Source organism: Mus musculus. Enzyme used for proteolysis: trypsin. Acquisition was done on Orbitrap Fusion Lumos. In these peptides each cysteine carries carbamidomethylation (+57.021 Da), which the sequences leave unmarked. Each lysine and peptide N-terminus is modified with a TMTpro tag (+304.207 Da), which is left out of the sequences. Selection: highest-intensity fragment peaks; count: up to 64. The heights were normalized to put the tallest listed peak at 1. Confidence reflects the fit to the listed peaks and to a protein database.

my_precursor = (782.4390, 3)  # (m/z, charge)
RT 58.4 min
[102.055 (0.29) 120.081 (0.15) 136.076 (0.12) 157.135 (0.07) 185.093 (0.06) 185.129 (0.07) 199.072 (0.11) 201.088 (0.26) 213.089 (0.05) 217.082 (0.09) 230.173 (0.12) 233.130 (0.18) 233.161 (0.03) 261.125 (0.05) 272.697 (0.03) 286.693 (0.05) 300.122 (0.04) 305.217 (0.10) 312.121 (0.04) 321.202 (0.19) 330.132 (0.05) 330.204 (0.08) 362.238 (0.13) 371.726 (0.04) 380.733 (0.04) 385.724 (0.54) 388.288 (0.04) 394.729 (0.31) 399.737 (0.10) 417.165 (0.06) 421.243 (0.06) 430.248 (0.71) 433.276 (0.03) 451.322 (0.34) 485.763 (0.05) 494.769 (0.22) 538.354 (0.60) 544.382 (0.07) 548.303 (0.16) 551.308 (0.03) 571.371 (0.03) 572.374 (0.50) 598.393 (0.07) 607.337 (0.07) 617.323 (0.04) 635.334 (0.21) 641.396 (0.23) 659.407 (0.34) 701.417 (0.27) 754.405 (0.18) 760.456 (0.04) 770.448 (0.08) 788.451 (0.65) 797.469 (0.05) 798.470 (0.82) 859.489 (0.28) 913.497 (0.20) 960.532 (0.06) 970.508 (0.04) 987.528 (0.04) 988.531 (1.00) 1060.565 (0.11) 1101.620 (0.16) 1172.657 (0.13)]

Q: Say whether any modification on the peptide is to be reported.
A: No, there is none to report.

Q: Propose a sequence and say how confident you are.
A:
1. GPLSEAELALFDPYSK (confidence 99%)

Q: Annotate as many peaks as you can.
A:
| m/z | ion |
|---|---|
| 102.055 | imm(E) |
| 120.081 | imm(F) |
| 136.076 | imm(Y) |
| 157.135 | internal-LA-CO |
| 185.093 | internal-DP-CO |
| 185.129 | internal-LA |
| 199.072 | internal-SE-H2O |
| 201.088 | internal-EA |
| 213.089 | internal-DP |
| 217.082 | internal-SE |
| 233.130 | internal-PY-CO |
| 261.125 | internal-PY |
| 305.217 | tag ion |
| 312.121 | internal-EAE-H2O |
| 330.132 | internal-EAE |
| 362.238 | b1 |
| 399.737 | y4^2+ |
| 417.165 | internal-SEAE |
| 451.322 | y1 |
| 538.354 | y2 |
| 544.382 | a3 |
| 572.374 | b3 |
| 641.396 | b4-H2O |
| 659.407 | b4 |
| 701.417 | y3 |
| 760.456 | a5 |
| 770.448 | b5-H2O |
| 788.451 | b5 |
| 798.470 | y4 |
| 859.489 | b6 |
| 913.497 | y5 |
| 960.532 | a7 |
| 988.531 | b7 |
| 1060.565 | y6 |
| 1101.620 | b8 |
| 1172.657 | b9 |

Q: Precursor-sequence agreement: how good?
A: Error +6.0 ppm vs. calculated m/z 782.4343.

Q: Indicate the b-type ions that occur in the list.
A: b1, b3, b4, b5, b6, b7, b8 and b9.

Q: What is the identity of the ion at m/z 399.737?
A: The peak at m/z 399.737 is y4^2+: the last 4 residues (PYSK), charge 2+.